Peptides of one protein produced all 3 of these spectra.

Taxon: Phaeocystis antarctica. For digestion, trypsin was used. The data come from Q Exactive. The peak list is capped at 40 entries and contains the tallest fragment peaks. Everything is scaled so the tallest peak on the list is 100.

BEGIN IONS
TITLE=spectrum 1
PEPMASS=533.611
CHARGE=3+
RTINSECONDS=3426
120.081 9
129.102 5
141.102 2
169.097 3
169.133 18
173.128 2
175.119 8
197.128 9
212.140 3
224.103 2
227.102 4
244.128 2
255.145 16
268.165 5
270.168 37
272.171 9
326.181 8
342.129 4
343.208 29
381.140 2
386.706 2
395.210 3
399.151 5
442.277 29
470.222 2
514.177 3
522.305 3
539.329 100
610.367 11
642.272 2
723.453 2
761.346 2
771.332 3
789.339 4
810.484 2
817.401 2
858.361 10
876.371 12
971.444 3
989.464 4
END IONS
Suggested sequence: DGPEDKFSLAPVAPR (near certain, 99%)
Fragment matches: 120.08 = immonium F; 141.10 = internal-AP-CO; 169.10 = internal-AP; 169.13 = internal-PV-CO; 175.12 = y1; 197.13 = internal-PV; 227.10 = internal-PE; 244.13 = internal-DK; 255.15 = y2-NH3; 268.17 = internal-APV; 270.17 = y5^2+; 272.17 = y2; 326.18 = y3-NH3; 342.13 = internal-PED; 343.21 = y3; 381.14 = b4-H2O; 399.15 = b4; 442.28 = y4; 470.22 = internal-PEDK; 514.18 = b5; 522.31 = y5-NH3; 539.33 = y5; 610.37 = y6; 642.27 = b6; 723.45 = y7; 761.35 = a7; 771.33 = b7-H2O; 789.34 = b7; 810.48 = y8; 858.36 = b8-H2O; 876.37 = b8; 971.44 = b9-H2O; 989.46 = b9

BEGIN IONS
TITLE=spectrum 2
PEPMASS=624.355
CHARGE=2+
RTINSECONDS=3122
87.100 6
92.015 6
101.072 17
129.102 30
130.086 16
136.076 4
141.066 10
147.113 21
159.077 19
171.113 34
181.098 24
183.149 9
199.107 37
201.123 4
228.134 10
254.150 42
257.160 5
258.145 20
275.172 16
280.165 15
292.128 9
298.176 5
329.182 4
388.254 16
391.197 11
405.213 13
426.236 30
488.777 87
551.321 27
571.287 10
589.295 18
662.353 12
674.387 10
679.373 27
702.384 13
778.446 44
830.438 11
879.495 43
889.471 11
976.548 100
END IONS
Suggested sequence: ASIPTVQYLQK (near certain, 99%)
Fragment matches: 101.07 = immonium Q; 129.10 = y1-H2O; 130.09 = y1-NH3; 136.08 = immonium Y; 141.07 = b2-H2O; 147.11 = y1; 159.08 = b2; 171.11 = internal-PT-CO; 181.10 = internal-PT-H2O; 199.11 = internal-PT; 201.12 = internal-SI; 228.13 = internal-VQ; 254.15 = b3-H2O; 257.16 = y2-H2O; 258.15 = y2-NH3; 275.17 = y2; 280.17 = internal-SIP-H2O; 292.13 = internal-QY; 298.18 = internal-SIP; 329.18 = internal-TVQ; 388.25 = y3; 391.20 = internal-VQY; 405.21 = internal-QYL; 426.24 = internal-PTVQ; 488.78 = y8^2+; 551.32 = y4; 589.30 = internal-PTVQY; 662.35 = y5-NH3; 679.37 = y5; 702.38 = internal-PTVQYL; 778.45 = y6; 879.50 = y7; 976.55 = y8

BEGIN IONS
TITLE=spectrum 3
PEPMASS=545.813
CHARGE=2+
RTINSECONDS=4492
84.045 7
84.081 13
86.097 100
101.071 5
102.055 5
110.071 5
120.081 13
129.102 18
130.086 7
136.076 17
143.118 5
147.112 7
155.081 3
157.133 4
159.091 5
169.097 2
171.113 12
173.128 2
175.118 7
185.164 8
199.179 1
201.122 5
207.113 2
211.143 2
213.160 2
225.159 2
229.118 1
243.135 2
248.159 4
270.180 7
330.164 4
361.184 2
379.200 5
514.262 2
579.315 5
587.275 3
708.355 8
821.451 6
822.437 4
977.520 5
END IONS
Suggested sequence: IGVIESLMTK (near certain, 99%)
Fragment matches: 84.05 = immonium E-H2O; 84.08 = immonium K-NH3; 86.10 = immonium L/I; 102.06 = immonium E; 129.10 = y1-H2O; 130.09 = y1-NH3; 143.12 = a2; 147.11 = y1; 171.11 = b2; 173.13 = internal-SL-CO; 185.16 = internal-VI-CO; 201.12 = internal-SL; 213.16 = internal-VI; 243.14 = internal-IE; 248.16 = y2; 270.18 = b3; 330.16 = internal-IES; 361.18 = y3-H2O; 379.20 = y3; 579.32 = y5; 708.36 = y6; 821.45 = y7; 977.52 = y9

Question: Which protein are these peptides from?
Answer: Phosphoglycerate kinase (PANT1444_LOCUS16923, A0A7S0F4H3).

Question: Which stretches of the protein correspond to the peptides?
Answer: ASIPTVQYLQK (77-87), DGPEDKFSLAPVAPR (103-117), IGVIESLMTK (241-250).

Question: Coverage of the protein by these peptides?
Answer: Covered: 36 of 436 residues = 8%.